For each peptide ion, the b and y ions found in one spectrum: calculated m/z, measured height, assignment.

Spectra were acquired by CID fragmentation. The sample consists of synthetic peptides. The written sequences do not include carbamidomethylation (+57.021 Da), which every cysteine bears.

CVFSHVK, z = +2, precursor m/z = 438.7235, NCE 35
147.113 400 "y1"; 246.181 1400 "y2"; 260.106 2300 "b2"; 309.174 600 "y5(2+)"; 383.240 200 "y3";
407.175 600 "b3"; 470.272 1400 "y4"; 617.341 10000 "y5"; 631.266 500 "b5"; 716.409 200 "y6";
730.334 1200 "b6"

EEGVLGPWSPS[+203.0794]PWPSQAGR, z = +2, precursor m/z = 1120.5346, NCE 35
528.266 800 "b5"; 585.288 1000 "b6"; 615.321 10000 "y6"; 686.828 200 "y11(2+)"; 801.400 200 "y7";
828.394 400 "y13(2+)"; 856.905 1100 "y14(2+)"; 868.420 4299 "b8"; 898.453 4199 "y8"; 913.447 2800 "y15(2+)";
955.452 3899 "b9"; 962.981 2200 "y16(2+)"; 991.492 2900 "y17(2+)"; 1188.564 300 "y9"; 1285.617 3301 "y10";
1342.616 300 "b11"; 1372.649 2400 "y11"; 1558.729 300 "y12"; 1625.748 200 "b13"; 1655.781 1600 "y13";
1712.803 1400 "y14"; 1722.801 100 "b14"; 1825.887 200 "y15"

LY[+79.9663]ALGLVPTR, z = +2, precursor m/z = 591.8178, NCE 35
175.119 100 "y1"; 357.121 1700 "b2"; 373.219 10000 "y3"; 413.761 100 "y8(2+)"; 428.158 2300 "b3";
472.288 6602 "y4"; 541.242 3101 "b4"; 585.372 1000 "y5"; 598.264 400 "b5"; 642.393 5400 "y6";
711.348 4199 "b6"; 755.477 1500 "y7"; 810.416 6499 "b7"; 826.515 2700 "y8"; 1008.517 100 "b9";
1069.544 200 "y9"

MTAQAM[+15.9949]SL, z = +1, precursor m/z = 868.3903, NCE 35
304.133 200 "b3"; 366.169 1300 "y3"; 432.191 1899 "b4"; 437.206 2200 "y4"; 503.228 4099 "b5";
565.265 2900 "y5"; 636.302 5498 "y6"; 650.264 10000 "b6"; 737.350 8301 "y7"

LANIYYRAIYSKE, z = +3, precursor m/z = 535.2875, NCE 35
185.128 400 "b2"; 276.155 200 "y2"; 299.171 500 "b3"; 412.255 500 "b4"; 433.740 200 "y7(2+)";
447.745 200 "b7(2+)"; 483.264 500 "b8(2+)"; 515.272 600 "y8(2+)"; 526.251 1200 "y4"; 575.319 100 "b5";
596.803 2700 "y9(2+)"; 653.346 1600 "y10(2+)"; 710.372 10000 "y6"; 738.382 200 "b6"; 745.886 1801 "y12(2+)";
965.520 100 "b8"

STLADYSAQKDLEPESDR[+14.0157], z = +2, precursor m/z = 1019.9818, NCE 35
373.208 200 "b4"; 391.194 1000 "y3"; 488.235 300 "b5"; 520.236 200 "y4"; 615.802 400 "y10(2+)";
617.289 10000 "y5"; 651.298 500 "b6"; 694.836 400 "y12(2+)"; 738.330 300 "b7"; 746.332 2200 "y6";
776.368 5698 "y13(2+)"; 809.368 500 "b8"; 824.889 100 "b15(2+)"; 833.881 1000 "y14(2+)"; 859.416 5098 "y7";
869.400 1801 "y15(2+)"; 925.918 1700 "b17(2+)"; 937.426 700 "b9"; 974.443 6401 "y8"; 976.466 700 "y17(2+)";
1065.521 300 "b10"; 1102.537 4500 "y9"; 1180.548 3899 "b11"; 1230.596 2700 "y10"; 1293.632 1200 "b12";
1301.633 3000 "y11"; 1388.665 3501 "y12"; 1422.675 6201 "b13"; 1551.729 1100 "y13"; 1648.770 900 "b15";
1666.755 800 "y14"; 1737.793 300 "y15"; 1850.829 1801 "b17"

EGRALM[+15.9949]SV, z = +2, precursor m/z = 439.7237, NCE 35
187.071 1053 "b2"; 205.118 10000 "y2"; 337.668 1053 "b6(2+)"; 343.172 1053 "b3"; 352.154 3157 "y3";
381.184 5791 "b7(2+)"; 527.294 2106 "b5"; 674.329 7368 "b6"; 761.361 1578 "b7"

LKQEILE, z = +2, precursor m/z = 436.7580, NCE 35
148.060 4299 "y1"; 242.186 1899 "b2"; 261.145 4900 "y2"; 306.689 300 "b5(2+)"; 363.231 900 "b6(2+)";
370.245 600 "b3"; 374.229 900 "y3"; 380.216 400 "y6(2+)"; 499.287 1300 "b4"; 503.271 500 "y4";
612.372 5400 "b5"; 631.330 3000 "y5"; 725.456 10000 "b6"; 759.425 1100 "y6"

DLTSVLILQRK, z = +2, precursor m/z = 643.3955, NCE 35
229.118 500 "b2"; 303.214 1100 "y2"; 330.166 300 "b3"; 385.766 1000 "y6(2+)"; 417.198 500 "b4";
431.272 2300 "y3"; 435.300 900 "y7(2+)"; 478.816 300 "y8(2+)"; 516.266 1500 "b5"; 529.340 4399 "y9(2+)";
544.357 7100 "y4"; 570.343 900 "b10(2+)"; 585.882 6099 "y10(2+)"; 629.350 2600 "b6"; 657.441 5298 "y5";
742.435 1200 "b7"; 770.525 10000 "y6"; 869.593 1801 "y7"; 956.625 1500 "y8"; 1057.673 1300 "y9";
1139.678 700 "b10"

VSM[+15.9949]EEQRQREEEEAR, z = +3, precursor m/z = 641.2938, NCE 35
246.156 3601 "y2"; 375.199 300 "y3"; 459.717 200 "y7(2+)"; 504.241 400 "y4"; 523.747 200 "y8(2+)";
580.777 300 "b9(2+)"; 592.228 200 "b5"; 601.797 100 "y9(2+)"; 633.284 200 "y5"; 665.827 700 "y10(2+)";
709.820 600 "b11(2+)"; 730.348 200 "y11(2+)"; 762.326 200 "y6"; 774.341 1000 "b12(2+)"; 838.863 10000 "b13(2+)";
874.381 800 "b14(2+)"

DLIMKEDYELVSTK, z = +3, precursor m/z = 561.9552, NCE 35
229.118 2300 "b2"; 248.160 100 "y2"; 274.176 200 "y5(2+)"; 335.193 1100 "y3"; 338.697 200 "y6(2+)";
342.202 1300 "b3"; 420.229 300 "y7(2+)"; 423.207 100 "b7(2+)"; 434.261 1899 "y4"; 473.243 400 "b4";
477.743 1899 "y8(2+)"; 504.739 800 "b8(2+)"; 542.264 500 "y9(2+)"; 547.345 2200 "y5"; 569.260 300 "b9(2+)";
601.338 200 "b5"; 606.311 1000 "y10(2+)"; 625.802 1100 "b10(2+)"; 671.832 5801 "y11(2+)"; 675.336 700 "b11(2+)";
676.388 1700 "y6"; 718.853 100 "b12(2+)"; 728.374 10000 "y12(2+)"; 730.380 400 "b6"; 769.376 400 "b13(2+)";
784.916 100 "y13(2+)"; 839.451 200 "y7"; 845.407 300 "b7"; 1008.471 200 "b8"; 1137.513 300 "b9"

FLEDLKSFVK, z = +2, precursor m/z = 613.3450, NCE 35
246.181 300 "y2"; 261.160 3000 "b2"; 361.234 500 "y6(2+)"; 390.202 500 "b3"; 393.250 700 "y3";
418.747 300 "y7(2+)"; 480.282 3999 "y4"; 483.269 5200 "y8(2+)"; 490.758 100 "b8(2+)"; 505.229 1600 "b4";
540.292 4600 "b9(2+)"; 608.377 200 "y5"; 618.313 600 "b5"; 721.461 2600 "y6"; 746.408 400 "b6";
833.440 600 "b7"; 836.488 4700 "y7"; 965.530 10000 "y8"; 980.509 700 "b8"; 1078.614 400 "y9";
1079.577 3000 "b9"

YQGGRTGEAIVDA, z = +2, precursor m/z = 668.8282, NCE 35
205.082 400 "y2"; 292.129 1700 "b2"; 304.150 1700 "y3"; 349.151 200 "b3"; 417.234 500 "y4";
425.196 200 "b8(2+)"; 460.715 1400 "b9(2+)"; 466.246 300 "y9(2+)"; 488.271 600 "y5"; 494.757 300 "y10(2+)";
517.257 8799 "b10(2+)"; 523.267 100 "y11(2+)"; 562.273 1100 "b5"; 566.791 7002 "b11(2+)"; 587.297 500 "y12(2+)";
617.314 200 "y6"; 624.304 10000 "b12(2+)"; 720.342 300 "b7"; 775.383 300 "y8"; 849.385 1700 "b8";
920.422 2100 "b9"; 988.506 300 "y10"; 1033.506 8101 "b10"; 1045.527 3501 "y11"; 1132.575 1801 "b11"

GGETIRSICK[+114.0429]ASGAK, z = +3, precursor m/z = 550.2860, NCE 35
218.150 100 "y2"; 244.093 600 "b3"; 275.171 600 "y3"; 338.193 400 "y6(2+)"; 345.140 600 "b4";
351.182 200 "b7(2+)"; 362.203 1500 "y4"; 407.725 500 "b8(2+)"; 418.208 1700 "y7(2+)"; 433.241 2300 "y5";
458.225 400 "b5"; 474.750 800 "y8(2+)"; 487.740 1100 "b9(2+)"; 518.266 700 "y9(2+)"; 596.317 7002 "y10(2+)";
608.809 1100 "b10(2+)"; 614.326 1000 "b6"; 644.327 1100 "b11(2+)"; 652.859 7500 "y11(2+)"; 675.378 2300 "y6";
687.843 500 "b12(2+)"; 701.358 900 "b7"; 703.383 10000 "y12(2+)"; 716.354 300 "b13(2+)"; 751.873 900 "b14(2+)";
767.904 2700 "y13(2+)"; 796.415 300 "y14(2+)"; 814.442 1400 "b8"; 835.409 3000 "y7"; 974.472 400 "b9"